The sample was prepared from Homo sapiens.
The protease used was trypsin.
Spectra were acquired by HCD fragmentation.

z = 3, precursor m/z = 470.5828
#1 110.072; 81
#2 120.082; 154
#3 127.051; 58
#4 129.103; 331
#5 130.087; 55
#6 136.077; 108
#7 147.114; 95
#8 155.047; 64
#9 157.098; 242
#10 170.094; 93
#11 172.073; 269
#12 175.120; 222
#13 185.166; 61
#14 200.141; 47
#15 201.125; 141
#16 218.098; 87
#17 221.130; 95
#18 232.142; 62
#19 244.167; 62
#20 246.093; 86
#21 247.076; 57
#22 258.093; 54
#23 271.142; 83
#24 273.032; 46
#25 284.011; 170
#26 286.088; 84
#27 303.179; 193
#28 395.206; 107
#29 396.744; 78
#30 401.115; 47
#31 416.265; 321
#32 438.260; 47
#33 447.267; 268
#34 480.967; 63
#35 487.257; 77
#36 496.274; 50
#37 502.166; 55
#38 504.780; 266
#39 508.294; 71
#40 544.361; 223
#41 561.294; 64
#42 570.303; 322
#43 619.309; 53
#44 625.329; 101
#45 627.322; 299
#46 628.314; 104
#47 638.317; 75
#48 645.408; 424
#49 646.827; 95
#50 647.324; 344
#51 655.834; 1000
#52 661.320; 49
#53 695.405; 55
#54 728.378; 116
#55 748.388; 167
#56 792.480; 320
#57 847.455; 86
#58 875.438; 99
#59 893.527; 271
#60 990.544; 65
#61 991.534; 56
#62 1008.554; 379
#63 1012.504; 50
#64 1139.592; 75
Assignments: y1 +R at 175.120 | y2 +Q at 303.179 | y3 +I at 416.265 | y4 +K at 544.361 | y5 +T at 645.408 | y6 +F at 792.480 | y6++ at 396.744 | y7 +T at 893.527 | y7++ at 447.267 | y8 +D at 1008.554 | y8++ at 504.780 | y9 +M at 1139.592 | y9++ at 570.303 | y10++ +N at 627.322 | y11++ +G at 655.834 | b2 +VG at 157.098 | b3 +N at 271.142 | y7-H2O++ at 438.260 | y8-H2O at 990.544 | y8-NH3 at 991.534 | y9-H2O++ at 561.294 | y11-H2O++ at 646.827 | y11-NH3++ at 647.324 | a2 at 129.103 | int GN at 172.073 | int NM-CO at 218.098 | int NM at 246.093 | int MD at 247.076 | imm. F at 120.082
Best candidate: VGNMDTFTKIQR [99%]
Modified residues: none
Calculated mass: 1408.7133 Da
Precursor error: +9.4 ppm
From protein: Toll-like receptor 2 (TLR2, O60603)
Taxon: Homo sapiens